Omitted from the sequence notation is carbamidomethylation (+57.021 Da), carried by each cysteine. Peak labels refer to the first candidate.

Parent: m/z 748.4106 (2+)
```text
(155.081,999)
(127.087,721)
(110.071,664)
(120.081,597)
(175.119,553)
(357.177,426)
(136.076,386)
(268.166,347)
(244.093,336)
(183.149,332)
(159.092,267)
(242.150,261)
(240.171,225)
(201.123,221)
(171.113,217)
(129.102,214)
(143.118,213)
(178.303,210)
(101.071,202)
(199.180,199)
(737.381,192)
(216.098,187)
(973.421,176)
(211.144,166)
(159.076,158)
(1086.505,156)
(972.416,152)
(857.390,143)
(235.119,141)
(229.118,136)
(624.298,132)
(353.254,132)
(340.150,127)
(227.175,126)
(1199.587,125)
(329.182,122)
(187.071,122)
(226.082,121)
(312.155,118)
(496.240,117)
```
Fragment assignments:
ion	m/z
immonium Q	101.071
immonium F	120.081
y1-H2O	129.102
immonium Y	136.076
a2	143.118
b2	171.113
y4	496.240
y5	624.298
y6	737.381
Leading candidate: GLIFTNILQDAYK, highly likely, 90%
Formula: C70H110N16O20
Mass error: -1.1 ppm
Matched intensity: 22%
Bond coverage: 4 of 12
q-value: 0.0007
Protein match: Clotting protein (A0A3G1VUM8)
Stretches of unproven order: G1-L2, I3-I7, D10-K13

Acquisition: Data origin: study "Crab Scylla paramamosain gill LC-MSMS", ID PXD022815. Sample: Scylla paramamosain. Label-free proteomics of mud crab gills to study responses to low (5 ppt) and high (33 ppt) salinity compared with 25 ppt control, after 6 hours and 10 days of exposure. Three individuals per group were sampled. Protease: trypsin. Instrument used: Orbitrap Fusion Lumos. Fragmentation used: HCD.